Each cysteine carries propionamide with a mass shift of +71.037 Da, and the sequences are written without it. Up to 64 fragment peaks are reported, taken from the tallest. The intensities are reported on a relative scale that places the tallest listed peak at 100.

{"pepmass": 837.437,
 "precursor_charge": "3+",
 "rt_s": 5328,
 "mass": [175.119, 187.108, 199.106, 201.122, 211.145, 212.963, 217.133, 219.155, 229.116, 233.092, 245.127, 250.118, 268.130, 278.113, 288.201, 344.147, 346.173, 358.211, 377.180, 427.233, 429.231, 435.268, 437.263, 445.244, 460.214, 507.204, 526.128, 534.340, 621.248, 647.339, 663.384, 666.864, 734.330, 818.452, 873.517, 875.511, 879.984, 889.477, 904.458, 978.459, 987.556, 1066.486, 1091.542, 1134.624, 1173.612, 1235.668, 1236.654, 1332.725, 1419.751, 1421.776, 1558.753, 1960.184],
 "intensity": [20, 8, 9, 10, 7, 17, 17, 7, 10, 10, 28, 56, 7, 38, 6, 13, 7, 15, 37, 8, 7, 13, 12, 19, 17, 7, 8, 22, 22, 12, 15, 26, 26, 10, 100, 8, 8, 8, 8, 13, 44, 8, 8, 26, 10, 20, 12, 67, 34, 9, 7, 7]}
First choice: NYVEDIPFLSPTFNPLEVFIR [high]
Mods: none
Theoretical neutral mass: 2509.2893 Da
Intensity explained: 82%
Bond coverage: 16 of 20
From protein: Lysophosphatidic acid phosphatase type 6 (ACP6, A6H757)
Residues: 143-163
Neutral mass: 2509.289 Da
Peak assignments:
873.517  y7
1332.725  y11
250.118  a2
987.556  y8
278.113  b2
377.180  b3
1419.751  y12
245.127  int(PF)
666.864  y11(2+)
1134.624  y9
734.330  b6
621.248  b5
534.340  y4
175.119  y1
1235.668  y10
445.244  int(PFLS)
217.133  int(PF-28)
460.214  int(PTFN)
358.211  int(IPF)
663.384  y5
344.147  int(VED)
978.459  b8
435.268  y3
437.263  y7(2+)
201.122  int(LS)
229.116  int(VE)
199.106  int(PT)
879.984  y15-18(2+)
1091.542  b9
211.145  int(IP)
346.173  int(PTF)
507.204  int(YVED)
288.201  y2

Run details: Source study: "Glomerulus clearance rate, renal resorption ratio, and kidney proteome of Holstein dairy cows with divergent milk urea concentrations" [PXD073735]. Derived from Bos taurus. The sample: strain: German Holstein; material: kidney cortex and medulla; medium: total mixed ration, 15% crude protein. For digestion, trypsin was used. The measurements were made on Q Exactive HF.